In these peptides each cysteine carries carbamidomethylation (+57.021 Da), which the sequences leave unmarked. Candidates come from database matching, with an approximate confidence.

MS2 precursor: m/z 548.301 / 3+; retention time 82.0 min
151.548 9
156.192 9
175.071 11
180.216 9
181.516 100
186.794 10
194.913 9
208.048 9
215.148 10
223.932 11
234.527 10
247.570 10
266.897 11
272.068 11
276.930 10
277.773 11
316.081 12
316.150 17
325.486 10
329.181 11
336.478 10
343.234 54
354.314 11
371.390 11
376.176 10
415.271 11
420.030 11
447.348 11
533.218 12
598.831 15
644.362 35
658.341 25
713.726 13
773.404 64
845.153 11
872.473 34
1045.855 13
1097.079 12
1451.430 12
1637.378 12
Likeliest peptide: DSLLQTLVESDVPVK (90%)
Formula: C72H123N17O26
Theoretical neutral mass: 1641.8825 Da
Taxon: Chlamydomonas reinhardtii
Neutral mass: 1641.881 Da
Residues whose order the peaks leave open: D1-L3, L4-T6, S10-V12, P13-K15
Interpreted peaks: [(175.071, "a2"), (316.150, "b3"), (343.234, "y3"), (598.831, "y11-H2O++"), (644.362, "y6"), (658.341, "b6"), (773.404, "y7"), (872.473, "y8")]

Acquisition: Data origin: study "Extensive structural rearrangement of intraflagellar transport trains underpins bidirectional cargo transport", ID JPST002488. Source species: Chlamydomonas reinhardtii. Sample details: strain: CC-4422 (dhc1b-3, mt+); genotype: dhc1b-3 temperature-sensitive dynein-2 heavy chain mutant; material: cilia; treatment: 34 °C for 10 hours, in situ DSSO cross-linking; medium: Tris-acetate-phosphate (TAP); extract: DSSO cross-linked peptides, size exclusion chromatography fraction; fraction: SEC C4. Digestion enzyme: trypsin. Mass spectrometer: Orbitrap Eclipse.